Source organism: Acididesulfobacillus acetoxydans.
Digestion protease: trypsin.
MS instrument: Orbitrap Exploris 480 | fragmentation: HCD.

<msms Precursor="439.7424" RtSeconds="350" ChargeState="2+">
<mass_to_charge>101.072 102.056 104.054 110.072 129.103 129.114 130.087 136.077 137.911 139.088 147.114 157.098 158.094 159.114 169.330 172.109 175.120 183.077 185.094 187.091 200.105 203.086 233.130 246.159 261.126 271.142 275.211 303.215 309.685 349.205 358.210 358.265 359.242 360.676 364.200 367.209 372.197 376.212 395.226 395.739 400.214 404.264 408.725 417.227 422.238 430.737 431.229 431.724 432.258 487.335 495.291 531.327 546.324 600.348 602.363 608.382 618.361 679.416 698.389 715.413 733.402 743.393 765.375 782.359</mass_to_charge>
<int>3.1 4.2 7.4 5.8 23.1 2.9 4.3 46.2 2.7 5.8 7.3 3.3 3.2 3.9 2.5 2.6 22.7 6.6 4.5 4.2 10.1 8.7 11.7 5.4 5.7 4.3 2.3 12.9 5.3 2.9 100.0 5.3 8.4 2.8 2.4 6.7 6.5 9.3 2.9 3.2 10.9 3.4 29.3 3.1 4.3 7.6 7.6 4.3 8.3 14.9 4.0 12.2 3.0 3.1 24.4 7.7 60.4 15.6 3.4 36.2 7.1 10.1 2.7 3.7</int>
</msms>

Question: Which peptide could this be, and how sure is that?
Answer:
1. YPSVEKR, probability 0.99

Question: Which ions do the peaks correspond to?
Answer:
mz,ion
102.056,E immonium
129.114,R immonium
136.077,Y immonium
157.098,PS-CO internal
158.094,y1-NH3
175.120,y1
185.094,PS internal
233.130,a2
261.126,b2
303.215,y2
309.685,y5++
349.205,y6-H2O++
358.210,y6++
430.737,prec-H2O++
431.229,prec-NH3++
432.258,y3
531.327,y4
600.348,y5-H2O
618.361,y5
698.389,y6-NH3
715.413,y6
Looks chimeric with: M(ox)MDKIAR (2+), giving y2 246.159, y3 359.242, y4 487.335, y5 602.363, y6 733.402